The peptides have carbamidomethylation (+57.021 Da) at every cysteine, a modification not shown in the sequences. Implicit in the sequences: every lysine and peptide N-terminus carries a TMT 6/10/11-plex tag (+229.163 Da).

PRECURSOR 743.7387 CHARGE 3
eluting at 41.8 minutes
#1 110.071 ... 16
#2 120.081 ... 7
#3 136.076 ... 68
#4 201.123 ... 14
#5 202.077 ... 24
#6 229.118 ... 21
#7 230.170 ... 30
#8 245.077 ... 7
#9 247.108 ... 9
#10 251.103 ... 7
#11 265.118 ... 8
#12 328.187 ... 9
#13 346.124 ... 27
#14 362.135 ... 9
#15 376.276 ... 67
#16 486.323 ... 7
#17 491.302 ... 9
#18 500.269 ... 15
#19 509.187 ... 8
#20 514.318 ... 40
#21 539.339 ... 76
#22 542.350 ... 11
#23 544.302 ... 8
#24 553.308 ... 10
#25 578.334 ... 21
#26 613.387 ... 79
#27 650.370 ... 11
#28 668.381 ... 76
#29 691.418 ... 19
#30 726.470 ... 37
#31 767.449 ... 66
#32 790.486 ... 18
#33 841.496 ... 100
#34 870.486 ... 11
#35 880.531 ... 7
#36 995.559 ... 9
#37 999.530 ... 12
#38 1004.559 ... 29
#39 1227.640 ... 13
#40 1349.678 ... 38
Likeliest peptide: NGIVLDYTEDIVEYK - secure
Mods: only the fixed ones
Molecular formula: C96[13C]8H163N19[15N]2O32
Precursor mass error: -1.8 ppm
Protein match: glycine dehydrogenase (aminomethyl-transferring) (gcvP, A0A411DL98)
Neutral mass: 2228.194 Da
Order not fixed by the main ion series: N1-I3, T8-E9
Peak identities: 376.276: y1+; 539.339: y2+; 668.381: y3+; 767.449: y4+; 880.531: y5+; 995.559: y6+; 514.318: b3+; 613.387: b4+; 726.470: b5+; 841.496: b6+; 1004.559: b7+; 1349.678: b10+; 650.370: y3-H2O+; 486.323: a3+; 201.123: int. LD-CO; 229.118: int. LD; 245.077: int. ED; 247.108: int. YT-H2O; 265.118: int. YT; 328.187: int. VLD; 346.124: int. TED; 509.187: int. DYTE; 136.076: imm. Y; 230.170: cleaved tag
Probably mixed in: QIAAEQELDLVVISDK, 3+, precursor 743.76. Ions: 491.302: y2+; 542.350: b3+; 578.334: y3+; 691.418: y4+; 790.486: y5+; 870.486: b6+; 999.530: b7+; 1227.640: b9+

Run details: Sample source (organism): Chryseobacterium sp. P567. The peptides result from digestion with trypsin. These are HCD spectra acquired on Orbitrap Exploris 480.